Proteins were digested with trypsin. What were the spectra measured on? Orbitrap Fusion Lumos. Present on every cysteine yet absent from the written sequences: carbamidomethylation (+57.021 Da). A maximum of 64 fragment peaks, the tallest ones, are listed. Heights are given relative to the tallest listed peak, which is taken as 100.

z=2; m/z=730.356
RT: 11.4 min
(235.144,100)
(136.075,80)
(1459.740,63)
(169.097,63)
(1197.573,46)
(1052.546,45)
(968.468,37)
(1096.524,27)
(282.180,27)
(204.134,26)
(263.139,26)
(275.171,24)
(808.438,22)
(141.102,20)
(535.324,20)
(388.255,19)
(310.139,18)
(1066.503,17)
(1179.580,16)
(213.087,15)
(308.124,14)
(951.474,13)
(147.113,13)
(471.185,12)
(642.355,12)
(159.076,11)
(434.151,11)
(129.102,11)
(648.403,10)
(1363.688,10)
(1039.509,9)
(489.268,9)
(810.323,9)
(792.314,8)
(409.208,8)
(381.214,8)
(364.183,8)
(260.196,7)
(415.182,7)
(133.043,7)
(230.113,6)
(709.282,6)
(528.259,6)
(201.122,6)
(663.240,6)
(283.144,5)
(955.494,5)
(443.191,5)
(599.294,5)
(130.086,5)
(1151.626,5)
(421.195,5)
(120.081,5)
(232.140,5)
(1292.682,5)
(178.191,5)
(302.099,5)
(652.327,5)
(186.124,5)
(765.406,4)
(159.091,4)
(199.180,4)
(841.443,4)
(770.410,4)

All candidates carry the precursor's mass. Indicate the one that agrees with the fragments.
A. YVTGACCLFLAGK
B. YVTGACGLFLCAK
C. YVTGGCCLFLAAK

A, i.e. YVTGACCLFLAGK.

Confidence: 99%
Identified fragments:
147.113,y1 +K
204.134,y2 +G
275.171,y3 +A
388.255,y4 +L
535.324,y5 +F
648.403,y6 +L
808.438,y7 +C
968.468,y8 +C
1039.509,y9 +A
1096.524,y10 +G
1197.573,y11 +T
599.294,y11++
263.139,b2 +YV
364.183,b3 +T
129.102,y1-H2O
130.086,y1-NH3
186.124,y2-H2O
235.144,a2
159.076,TG internal
201.122,VT internal
230.113,TGA internal
434.151,CCL internal
120.081,imm. F
133.043,imm. C(cam)
136.075,imm. Y